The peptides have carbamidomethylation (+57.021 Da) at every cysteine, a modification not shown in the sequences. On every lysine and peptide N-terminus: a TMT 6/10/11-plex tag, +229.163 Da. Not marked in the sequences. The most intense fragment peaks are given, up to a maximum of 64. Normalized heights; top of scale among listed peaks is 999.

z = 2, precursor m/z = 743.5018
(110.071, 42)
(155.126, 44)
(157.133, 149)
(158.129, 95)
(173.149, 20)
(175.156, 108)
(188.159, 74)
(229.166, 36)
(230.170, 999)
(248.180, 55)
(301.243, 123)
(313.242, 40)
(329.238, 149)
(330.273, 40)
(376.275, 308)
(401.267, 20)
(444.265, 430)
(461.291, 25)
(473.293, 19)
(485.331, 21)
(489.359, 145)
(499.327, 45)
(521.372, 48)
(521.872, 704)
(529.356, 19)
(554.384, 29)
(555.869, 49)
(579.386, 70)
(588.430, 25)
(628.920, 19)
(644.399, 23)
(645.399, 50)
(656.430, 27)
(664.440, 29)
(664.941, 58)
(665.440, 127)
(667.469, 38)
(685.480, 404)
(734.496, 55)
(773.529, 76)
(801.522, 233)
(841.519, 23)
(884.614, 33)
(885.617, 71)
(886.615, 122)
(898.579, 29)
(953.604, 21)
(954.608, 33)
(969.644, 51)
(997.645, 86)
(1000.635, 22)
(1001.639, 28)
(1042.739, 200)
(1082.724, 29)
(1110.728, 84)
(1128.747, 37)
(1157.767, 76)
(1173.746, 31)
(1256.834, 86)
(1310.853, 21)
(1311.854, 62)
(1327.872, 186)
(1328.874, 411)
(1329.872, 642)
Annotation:
230.170	tag ion
301.243	a1
329.238	b1
376.275	y1
444.265	b2
473.293	internal-DK
489.359	y2
499.327	b5^2
521.872	y5^2
554.384	internal-KPV
555.869	b6^2
579.386	y6^2
588.430	y3
667.469	y4-H2O
685.480	y4
734.496	p-H2O^2
773.529	a3
801.522	b3
898.579	b4
969.644	a5
997.645	b5
1042.739	y5
1110.728	b6
1157.767	y6
Candidates:
1. VDKPVLK (firm)
Modified residues: only the fixed ones
Elemental formula: C61[13C]12H127N12[15N]3O16
Monoisotopic mass: 1484.9899 Da
Mass error: -0.6 ppm
Explained intensity: 59%
Residues the ladder does not order: none

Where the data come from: The origin of the sample is Canis lupus. Experimental condition: material: serum. Cleavage enzyme: trypsin. Measurements were performed with Q Exactive as the instrument.